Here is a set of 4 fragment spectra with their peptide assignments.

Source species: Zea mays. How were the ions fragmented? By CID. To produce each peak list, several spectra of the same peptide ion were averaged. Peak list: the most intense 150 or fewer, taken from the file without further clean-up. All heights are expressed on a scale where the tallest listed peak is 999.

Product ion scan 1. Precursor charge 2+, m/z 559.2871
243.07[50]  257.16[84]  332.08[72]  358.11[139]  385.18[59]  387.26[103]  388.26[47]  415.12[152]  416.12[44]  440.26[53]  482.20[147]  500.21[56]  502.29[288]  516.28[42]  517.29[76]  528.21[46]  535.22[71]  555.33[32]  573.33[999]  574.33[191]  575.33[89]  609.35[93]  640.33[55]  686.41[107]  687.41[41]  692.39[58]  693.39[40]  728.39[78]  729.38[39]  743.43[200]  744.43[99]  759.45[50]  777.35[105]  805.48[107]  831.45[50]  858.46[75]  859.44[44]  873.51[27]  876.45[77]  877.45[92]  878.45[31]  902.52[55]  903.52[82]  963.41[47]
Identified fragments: 387.26 = y(3) +LVR, 502.29 = y(4) +D, 573.33 = y(5) +A, 686.41 = y(6) +I, 743.43 = y(7) +G, 858.46 = y(8) +N(deam), 257.16 = y(2)-NH3, 243.07 = b(2)-NH3, 358.11 = b(3)-NH3, 415.12 = b(4)-NH3, 528.21 = b(5)-NH3, 388.26 = y(3) iso1, 416.12 = b(4)-NH3 iso1, 574.33 = y(5) iso1, 575.33 = y(5) iso2, 687.41 = y(6) iso1, 744.43 = y(7) iso1
Peptide: QMN(deam)GIADLVR (0.99)

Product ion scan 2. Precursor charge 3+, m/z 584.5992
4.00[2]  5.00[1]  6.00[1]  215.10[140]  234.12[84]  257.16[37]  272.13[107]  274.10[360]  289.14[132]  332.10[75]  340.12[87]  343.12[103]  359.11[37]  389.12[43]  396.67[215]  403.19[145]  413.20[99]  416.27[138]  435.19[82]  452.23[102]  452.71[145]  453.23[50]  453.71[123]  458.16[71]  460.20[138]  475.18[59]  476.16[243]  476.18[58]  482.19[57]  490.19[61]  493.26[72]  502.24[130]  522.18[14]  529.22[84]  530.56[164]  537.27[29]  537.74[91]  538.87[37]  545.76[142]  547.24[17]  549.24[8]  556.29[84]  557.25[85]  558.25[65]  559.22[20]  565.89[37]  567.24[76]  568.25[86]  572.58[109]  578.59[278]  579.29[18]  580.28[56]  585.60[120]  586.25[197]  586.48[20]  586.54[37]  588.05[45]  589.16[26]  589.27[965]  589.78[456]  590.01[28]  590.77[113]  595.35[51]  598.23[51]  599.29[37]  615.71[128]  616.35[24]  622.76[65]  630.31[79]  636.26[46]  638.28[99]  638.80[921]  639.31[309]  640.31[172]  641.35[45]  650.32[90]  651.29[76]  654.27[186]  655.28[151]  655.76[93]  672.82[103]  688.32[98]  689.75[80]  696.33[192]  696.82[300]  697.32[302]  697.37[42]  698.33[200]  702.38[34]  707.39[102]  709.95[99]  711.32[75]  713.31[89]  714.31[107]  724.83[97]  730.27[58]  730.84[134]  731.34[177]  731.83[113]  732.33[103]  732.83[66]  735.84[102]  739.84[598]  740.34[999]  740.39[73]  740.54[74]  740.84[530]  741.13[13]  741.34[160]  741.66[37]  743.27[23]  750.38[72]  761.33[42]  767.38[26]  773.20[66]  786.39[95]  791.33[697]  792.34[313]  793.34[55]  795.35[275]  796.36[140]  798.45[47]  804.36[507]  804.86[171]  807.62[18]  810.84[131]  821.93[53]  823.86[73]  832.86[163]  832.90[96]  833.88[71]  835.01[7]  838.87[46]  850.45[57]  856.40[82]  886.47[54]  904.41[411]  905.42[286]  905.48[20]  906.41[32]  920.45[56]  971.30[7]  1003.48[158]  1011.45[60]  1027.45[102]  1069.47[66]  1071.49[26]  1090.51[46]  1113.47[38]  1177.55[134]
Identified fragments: 452.23 = y(3) +YNR, 567.24 = y(4) +D, 654.27 = y(5) +S, 791.33 = y(6) +H, 904.41 = y(7) +I, 452.71 = y(7)^2, 1003.48 = y(8) +V, 502.24 = y(8)^2, 1090.51 = y(9) +S, 545.76 = y(9)^2, 1177.55 = y(10) +S, 589.27 = y(10)^2, 638.80 = y(11)^2 +V, 696.33 = y(12)^2 +D, 739.84 = y(13)^2 +S, 804.36 = y(14)^2 +E, 832.86 = y(15)^2 +G, 274.10 = b(3) +SGE, 476.16 = b(5) +SD, 272.13 = y(2)-NH3, 435.19 = y(3)-NH3, 549.24 = y(4)-H2O, 636.26 = y(5)-H2O, 580.28 = y(10)-H2O^2, 630.31 = y(11)-NH3^2, 730.84 = y(13)-H2O^2, 731.34 = y(13)-NH3^2, 795.35 = y(14)-H2O^2, 823.86 = y(15)-H2O^2, 343.12 = b(4)-H2O, 458.16 = b(5)-H2O, 578.59 = p-H2O^3, 215.10 = internal DV, 332.10 = internal ESD, 340.12 = internal HSD, 389.12 = internal GESD, 453.23 = y(3) iso1, 589.78 = y(10)^2 iso1, 639.31 = y(11)^2 iso1, 655.28 = y(5) iso1, 731.83 = y(13)-NH3^2 iso1, 732.33 = y(13)-NH3^2 iso2, 732.83 = y(13)-NH3^2 iso3, 740.34 = y(13)^2 iso1, 740.84 = y(13)^2 iso2, 741.34 = y(13)^2 iso3, 792.34 = y(6) iso1, 793.34 = y(6) iso2, 804.86 = y(14)^2 iso1, 905.42 = y(7) iso1, 906.41 = y(7) iso2
Peptide: SGESDVSSVIHSDYNR (0.99)

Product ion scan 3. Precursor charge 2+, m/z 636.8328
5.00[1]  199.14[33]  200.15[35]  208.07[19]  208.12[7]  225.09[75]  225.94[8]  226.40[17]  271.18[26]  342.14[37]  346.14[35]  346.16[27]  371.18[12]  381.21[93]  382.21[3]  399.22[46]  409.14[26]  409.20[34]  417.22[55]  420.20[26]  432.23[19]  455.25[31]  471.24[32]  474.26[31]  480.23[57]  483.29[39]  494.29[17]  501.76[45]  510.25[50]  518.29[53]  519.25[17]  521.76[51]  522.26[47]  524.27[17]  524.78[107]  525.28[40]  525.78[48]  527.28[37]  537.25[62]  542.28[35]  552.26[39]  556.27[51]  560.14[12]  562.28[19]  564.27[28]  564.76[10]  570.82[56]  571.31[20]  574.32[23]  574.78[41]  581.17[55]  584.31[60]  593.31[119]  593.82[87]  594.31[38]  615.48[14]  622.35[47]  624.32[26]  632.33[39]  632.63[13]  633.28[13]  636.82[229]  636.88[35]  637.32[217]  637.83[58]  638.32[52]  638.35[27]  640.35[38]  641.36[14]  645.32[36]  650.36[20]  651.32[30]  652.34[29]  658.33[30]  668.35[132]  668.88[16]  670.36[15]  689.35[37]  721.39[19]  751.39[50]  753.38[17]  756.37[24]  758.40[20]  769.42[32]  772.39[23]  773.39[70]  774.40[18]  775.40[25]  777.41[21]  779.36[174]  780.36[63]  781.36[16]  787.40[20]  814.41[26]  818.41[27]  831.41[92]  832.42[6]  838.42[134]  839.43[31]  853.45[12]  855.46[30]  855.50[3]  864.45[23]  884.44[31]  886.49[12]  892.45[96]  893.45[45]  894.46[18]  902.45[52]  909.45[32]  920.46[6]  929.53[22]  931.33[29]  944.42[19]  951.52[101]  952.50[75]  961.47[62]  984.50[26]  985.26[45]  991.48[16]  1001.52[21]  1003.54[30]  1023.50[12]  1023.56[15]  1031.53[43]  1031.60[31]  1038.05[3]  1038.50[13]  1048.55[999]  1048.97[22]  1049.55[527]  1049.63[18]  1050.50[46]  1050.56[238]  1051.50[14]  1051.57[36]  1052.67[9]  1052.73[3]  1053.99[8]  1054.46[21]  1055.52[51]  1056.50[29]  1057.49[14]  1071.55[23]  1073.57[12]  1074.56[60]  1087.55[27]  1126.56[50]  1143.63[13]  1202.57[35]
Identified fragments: 381.21 = y(3) +YAK, 494.29 = y(4) +I, 622.35 = y(5) +Q, 751.39 = y(6) +E, 838.42 = y(7) +S, 951.52 = y(8) +L, 1048.55 = y(9) +P, 524.78 = y(9)^2, 593.31 = y(10)^2 +H, 225.09 = b(2) +SH, 651.32 = b(6), 779.36 = b(7) +Q, 892.45 = b(8) +I, 1055.52 = b(9) +Y, 1126.56 = b(10) +A, 1031.53 = y(9)-NH3, 584.31 = y(10)-H2O^2, 417.22 = b(4)-H2O, 633.28 = b(6)-H2O, 1038.50 = b(9)-NH3, 519.25 = b(9)-H2O^2, 864.45 = a(8), 636.82 = p^2, 371.18 = internal EQI, 668.35 = internal PLSEQI, 382.21 = y(3) iso1, 525.28 = y(9)^2 iso1, 525.78 = y(9)^2 iso2, 593.82 = y(10)^2 iso1, 594.31 = y(10)^2 iso2, 637.32 = p^2 iso1, 637.83 = p^2 iso2, 638.32 = p^2 iso3, 780.36 = b(7) iso1, 781.36 = b(7) iso2, 839.43 = y(7) iso1, 893.45 = b(8) iso1, 894.46 = b(8) iso2, 952.50 = y(8) iso1, 1049.55 = y(9) iso1, 1050.56 = y(9) iso2, 1051.57 = y(9) iso3
Peptide: SHPLSEQIYAK (0.99)

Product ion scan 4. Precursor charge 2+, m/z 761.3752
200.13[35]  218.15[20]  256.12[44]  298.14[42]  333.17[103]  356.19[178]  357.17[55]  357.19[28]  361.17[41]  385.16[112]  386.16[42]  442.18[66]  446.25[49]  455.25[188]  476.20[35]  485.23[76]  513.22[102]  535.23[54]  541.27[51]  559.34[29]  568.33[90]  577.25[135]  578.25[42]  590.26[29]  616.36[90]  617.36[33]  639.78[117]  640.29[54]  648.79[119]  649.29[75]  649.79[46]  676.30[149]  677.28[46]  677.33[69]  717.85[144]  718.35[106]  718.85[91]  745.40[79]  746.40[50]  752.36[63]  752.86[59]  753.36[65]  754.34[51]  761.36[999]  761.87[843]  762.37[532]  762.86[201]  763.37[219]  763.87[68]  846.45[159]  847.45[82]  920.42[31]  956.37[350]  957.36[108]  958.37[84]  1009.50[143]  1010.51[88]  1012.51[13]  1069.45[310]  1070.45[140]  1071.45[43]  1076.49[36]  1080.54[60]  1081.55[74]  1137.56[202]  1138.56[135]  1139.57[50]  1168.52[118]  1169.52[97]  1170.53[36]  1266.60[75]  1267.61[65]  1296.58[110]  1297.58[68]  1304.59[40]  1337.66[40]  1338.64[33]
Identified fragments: 218.15 = y(2) +AK, 333.17 = y(3) +N(deam), 446.25 = y(4) +L, 559.34 = y(5) +L, 616.36 = y(6) +G, 745.40 = y(7) +E, 846.45 = y(8) +T, 1009.50 = y(9) +Y, 1080.54 = y(10) +A, 1137.56 = y(11) +G, 1266.60 = y(12) +E, 1337.66 = y(13) +A, 717.85 = y(14)^2 +P, 256.12 = b(3) +SPA, 385.16 = b(4) +E, 442.18 = b(5) +G, 513.22 = b(6) +A, 1076.49 = b(11), 1304.59 = b(13) +LN(deam), 200.13 = y(2)-H2O, 357.17 = a(4), 485.23 = a(6), 752.36 = p-H2O^2, 761.36 = p^2, 298.14 = internal PAE, 386.16 = b(4) iso1, 617.36 = y(6) iso1, 718.35 = y(14)^2 iso1, 718.85 = y(14)^2 iso2, 746.40 = y(7) iso1, 752.86 = p-H2O^2 iso1, 753.36 = p-H2O^2 iso2, 761.87 = p^2 iso1, 762.37 = p^2 iso2, 762.86 = p^2 iso3, 847.45 = y(8) iso1, 1010.51 = y(9) iso1, 1081.55 = y(10) iso1, 1138.56 = y(11) iso1, 1139.57 = y(11) iso2, 1267.61 = y(12) iso1, 1338.64 = y(13) iso1
Peptide: SPAEGAYTEGLLN(deam)AK (0.99)